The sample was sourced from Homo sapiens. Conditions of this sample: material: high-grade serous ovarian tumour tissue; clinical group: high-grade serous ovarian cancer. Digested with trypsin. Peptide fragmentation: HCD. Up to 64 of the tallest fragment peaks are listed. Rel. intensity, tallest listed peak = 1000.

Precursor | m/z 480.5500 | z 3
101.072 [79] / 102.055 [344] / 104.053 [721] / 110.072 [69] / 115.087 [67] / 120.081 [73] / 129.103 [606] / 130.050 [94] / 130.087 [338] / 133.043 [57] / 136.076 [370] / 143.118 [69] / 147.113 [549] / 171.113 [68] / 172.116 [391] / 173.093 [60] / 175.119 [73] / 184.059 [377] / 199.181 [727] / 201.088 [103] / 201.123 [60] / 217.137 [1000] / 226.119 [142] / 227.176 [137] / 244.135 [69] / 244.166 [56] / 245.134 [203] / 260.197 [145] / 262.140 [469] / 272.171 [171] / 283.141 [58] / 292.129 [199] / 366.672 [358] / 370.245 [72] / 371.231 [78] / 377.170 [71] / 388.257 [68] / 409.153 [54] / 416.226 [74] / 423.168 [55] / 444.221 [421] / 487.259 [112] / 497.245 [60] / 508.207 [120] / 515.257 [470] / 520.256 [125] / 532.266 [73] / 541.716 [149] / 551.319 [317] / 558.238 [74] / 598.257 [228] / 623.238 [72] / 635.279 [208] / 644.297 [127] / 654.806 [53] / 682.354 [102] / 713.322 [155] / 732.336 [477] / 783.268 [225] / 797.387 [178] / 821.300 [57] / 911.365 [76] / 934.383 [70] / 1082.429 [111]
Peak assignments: 147.11 is y1, 262.14 is y2, 377.17 is y3, 508.21 is y4, 623.24 is y5, 783.27 is y6, 911.37 is y7, 1082.43 is y9, 541.72 is y9++, 598.26 is y10++, 654.81 is y11++, 245.13 is b2, 129.10 is y1-H2O, 130.09 is y1-NH3, 217.14 is a2, 104.05 is imm M, 133.04 is imm C(cam)
Peptide call: MLLGNKC[+57.0215]DMDDK [70%] / MILGNKC[+57.0215]DMN[+0.9840]DK [20%]
More than one sequence is compatible with the scan.